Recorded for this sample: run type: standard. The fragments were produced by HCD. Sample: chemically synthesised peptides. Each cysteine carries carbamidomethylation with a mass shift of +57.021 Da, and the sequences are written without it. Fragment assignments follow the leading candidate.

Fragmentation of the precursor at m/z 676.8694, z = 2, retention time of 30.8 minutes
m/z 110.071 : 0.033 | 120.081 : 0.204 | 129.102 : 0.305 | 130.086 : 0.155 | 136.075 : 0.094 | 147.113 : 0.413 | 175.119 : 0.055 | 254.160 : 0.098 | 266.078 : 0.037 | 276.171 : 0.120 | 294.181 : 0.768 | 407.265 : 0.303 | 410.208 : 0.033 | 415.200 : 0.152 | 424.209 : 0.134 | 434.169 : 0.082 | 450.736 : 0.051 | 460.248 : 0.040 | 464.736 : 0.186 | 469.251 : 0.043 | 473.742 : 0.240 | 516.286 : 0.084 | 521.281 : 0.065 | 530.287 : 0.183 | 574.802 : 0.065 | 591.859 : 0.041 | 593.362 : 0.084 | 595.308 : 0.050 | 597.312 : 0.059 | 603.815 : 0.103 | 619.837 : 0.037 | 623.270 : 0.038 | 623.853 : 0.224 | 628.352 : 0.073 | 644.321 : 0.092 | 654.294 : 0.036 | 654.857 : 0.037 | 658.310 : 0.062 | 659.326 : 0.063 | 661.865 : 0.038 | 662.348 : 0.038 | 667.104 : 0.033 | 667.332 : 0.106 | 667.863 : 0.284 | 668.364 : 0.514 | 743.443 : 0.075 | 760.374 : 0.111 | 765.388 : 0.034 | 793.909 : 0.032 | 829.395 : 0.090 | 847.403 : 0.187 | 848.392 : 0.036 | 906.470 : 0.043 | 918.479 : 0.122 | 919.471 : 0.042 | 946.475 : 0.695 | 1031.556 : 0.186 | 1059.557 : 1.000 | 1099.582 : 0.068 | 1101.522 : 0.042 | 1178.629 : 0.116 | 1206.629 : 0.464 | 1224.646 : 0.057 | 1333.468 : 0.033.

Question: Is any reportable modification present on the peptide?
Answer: The answer is no.

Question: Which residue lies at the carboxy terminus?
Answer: Lysine, written K.

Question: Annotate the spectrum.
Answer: y1 = 147.113 | y2 = 294.181 | y3 = 407.265 | y5 = 593.362 | y9 = 1099.582 | y10^2 = 628.352 | b2 = 254.160 | b4 = 469.251 | b5 = 597.312 | b6 = 760.374 | b7 = 847.403 | b7^2 = 424.209 | b8 = 946.475 | b8^2 = 473.742 | b9 = 1059.557 | b9^2 = 530.287 | b10 = 1206.629 | b10^2 = 603.815 | y1-H2O = 129.102 | y1-NH3 = 130.086 | y2-H2O = 276.171 | y10-NH3^2 = 619.837 | b7-H2O = 829.395 | b7-H2O^2 = 415.200 | b8-H2O^2 = 464.736 | b9-H2O^2 = 521.281 | b10-NH3^2 = 595.308 | a8 = 918.479 | a10 = 1178.629 | precursor-H2O^2 = 667.863 | precursor-NH3^2 = 668.364 | imm. F = 120.081 | imm. Y = 136.075

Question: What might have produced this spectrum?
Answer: PRSQQYSVLFK - 99%

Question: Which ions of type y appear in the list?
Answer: y1, y2, y3, y5, y9 and y10.

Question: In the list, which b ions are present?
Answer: b2, b4, b5, b6, b7, b8, b9 and b10.

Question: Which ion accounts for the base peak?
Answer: Ion: b9. m/z: 1059.557. Corresponds to the first 9 residues (PRSQQYSVL), charge 1+.